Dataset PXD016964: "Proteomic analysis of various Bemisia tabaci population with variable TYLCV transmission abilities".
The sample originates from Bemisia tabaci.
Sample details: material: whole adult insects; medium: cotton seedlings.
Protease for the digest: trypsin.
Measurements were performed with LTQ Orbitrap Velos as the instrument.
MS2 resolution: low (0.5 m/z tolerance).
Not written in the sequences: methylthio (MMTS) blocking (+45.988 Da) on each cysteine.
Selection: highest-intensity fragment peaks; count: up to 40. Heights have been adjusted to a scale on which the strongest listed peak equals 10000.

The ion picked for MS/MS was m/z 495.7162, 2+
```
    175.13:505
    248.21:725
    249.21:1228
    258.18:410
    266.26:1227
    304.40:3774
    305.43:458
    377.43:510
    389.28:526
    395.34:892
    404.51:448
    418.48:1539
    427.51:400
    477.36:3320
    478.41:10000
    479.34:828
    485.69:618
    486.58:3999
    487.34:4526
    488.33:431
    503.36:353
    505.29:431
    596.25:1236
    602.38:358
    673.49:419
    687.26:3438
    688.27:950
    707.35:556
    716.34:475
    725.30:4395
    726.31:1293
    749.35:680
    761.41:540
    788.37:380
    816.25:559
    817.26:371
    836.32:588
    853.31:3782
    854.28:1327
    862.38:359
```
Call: HQEYEER
Assignment confidence: very high, 99%
Modified residues: none | Matched intensity: 53% | Protein: Moesin/ezrin/radixin homolog 1 (BEMITA_LOCUS6657, A0A9P0CD38) | Protein positions: 339-345 | Organism: Bemisia tabaci | Neutral mass: 989.418 Da | Order taken from the database: Y4-E5
Annotated peaks: y(1) at 175.13, b(2)-H2O at 248.21, b(2)-NH3 at 249.21, b(2) at 266.26, y(2) at 304.40, b(3) at 395.34, p-H2O 2+ at 486.58, y(4) at 596.25, b(5) at 687.26, b(5) M+1 at 688.27, y(5)-H2O at 707.35, y(5) at 725.30, y(5) M+1 at 726.31, a(6) at 788.37, b(6) at 816.25, b(6) M+1 at 817.26, y(6)-NH3 at 836.32, y(6) at 853.31, y(6) M+1 at 854.28